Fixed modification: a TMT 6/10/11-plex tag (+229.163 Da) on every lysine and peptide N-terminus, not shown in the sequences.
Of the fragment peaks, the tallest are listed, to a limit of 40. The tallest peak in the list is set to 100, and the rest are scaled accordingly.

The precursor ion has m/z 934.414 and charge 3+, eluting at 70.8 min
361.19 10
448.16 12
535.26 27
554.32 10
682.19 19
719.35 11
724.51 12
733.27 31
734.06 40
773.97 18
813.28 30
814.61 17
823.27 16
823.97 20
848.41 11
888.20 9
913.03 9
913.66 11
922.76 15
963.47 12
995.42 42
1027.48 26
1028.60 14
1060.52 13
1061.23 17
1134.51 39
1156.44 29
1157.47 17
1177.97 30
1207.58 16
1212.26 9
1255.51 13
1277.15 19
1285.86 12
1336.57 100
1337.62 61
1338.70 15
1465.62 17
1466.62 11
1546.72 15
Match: GTSLMEDDEEPIVEDVMM[+15.9949]SSEGR
Conf.: probable
Mods: oxidation on M18
Calculated mass: 2800.2292 Da
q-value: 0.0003
Protein match: Cohesin subunit SA-2 (STAG2, Q8N3U4)
Protein positions: 1159-1181
Organism: Homo sapiens
Precursor neutral mass: 2800.220 Da
Order taken from the database: G1-M5, D8-E9, P11-I12, D15-V16, G22-R23
Marked peaks: 361.19 -> y3, 448.16 -> y4, 535.26 -> y5, 682.19 -> y6, 719.35 -> b5, 724.51 -> y13-H2O²⁺, 733.27 -> y13²⁺, 773.97 -> b12²⁺, 813.28 -> y7, 814.61 -> b13-H2O²⁺, 823.27 -> b13²⁺, 848.41 -> b6, 888.20 -> b14²⁺, 963.47 -> b7, 995.42 -> b16²⁺, 1027.48 -> y9, 1028.60 -> y9 isotope, 1060.52 -> b8-H2O or b17²⁺, 1156.44 -> y10, 1157.47 -> y10 isotope, 1177.97 -> b19²⁺, 1207.58 -> b9, 1212.26 -> b20-H2O²⁺, 1255.51 -> y11, 1285.86 -> b21²⁺, 1336.57 -> b10, 1337.62 -> b10 isotope, 1465.62 -> y13, 1466.62 -> y13 isotope, 1546.72 -> b12

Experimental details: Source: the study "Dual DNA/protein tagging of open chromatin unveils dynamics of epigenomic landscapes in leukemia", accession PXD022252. Sample source (organism): Homo sapiens. Conditions of this sample: material: nuclear lysate; extract: streptavidin enrichment of biotin-tagged chromatin proteins. The peptides come from proteins digested with trypsin. Fragmentation: CID; instrument: LTQ Orbitrap. Fragment tolerance: 0.5 m/z.